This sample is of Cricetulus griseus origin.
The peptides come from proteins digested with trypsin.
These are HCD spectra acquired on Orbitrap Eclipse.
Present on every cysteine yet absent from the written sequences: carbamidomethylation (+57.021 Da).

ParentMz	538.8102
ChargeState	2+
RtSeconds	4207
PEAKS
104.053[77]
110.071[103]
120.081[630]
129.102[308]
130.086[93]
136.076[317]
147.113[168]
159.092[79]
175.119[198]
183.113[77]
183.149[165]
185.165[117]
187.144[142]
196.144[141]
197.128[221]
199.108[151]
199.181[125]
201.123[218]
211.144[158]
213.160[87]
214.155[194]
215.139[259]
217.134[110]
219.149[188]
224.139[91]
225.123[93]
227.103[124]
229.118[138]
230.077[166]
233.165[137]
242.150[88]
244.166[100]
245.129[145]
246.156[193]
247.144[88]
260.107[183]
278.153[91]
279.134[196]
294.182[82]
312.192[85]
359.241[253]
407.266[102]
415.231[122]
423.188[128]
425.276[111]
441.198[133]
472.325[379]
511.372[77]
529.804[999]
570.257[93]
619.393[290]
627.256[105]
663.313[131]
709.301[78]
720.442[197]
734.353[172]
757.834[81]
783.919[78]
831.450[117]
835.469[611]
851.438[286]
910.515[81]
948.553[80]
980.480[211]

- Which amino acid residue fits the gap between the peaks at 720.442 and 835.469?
  The residue matching the gap of 115.027 is aspartate (D), residue mass 115.027.

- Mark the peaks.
  * 529.804 = parent-H2O^2
* 120.081 = imm(F)
* 835.469 = y7
* 472.325 = y4
* 619.393 = y5
* 359.241 = y3
* 201.123 = LD-CO internal
* 175.119 = y1
* 720.442 = y6
* 214.155 = a2
* 246.156 = y2
* 229.118 = LD internal
* 441.198 = b4-NH3
* 225.123 = b2-NH3
* 224.139 = b2-H2O
* 242.150 = b2
* 948.553 = y8

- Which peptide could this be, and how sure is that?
  QLDTFLIAR
Reliability: 99%
Also possible: -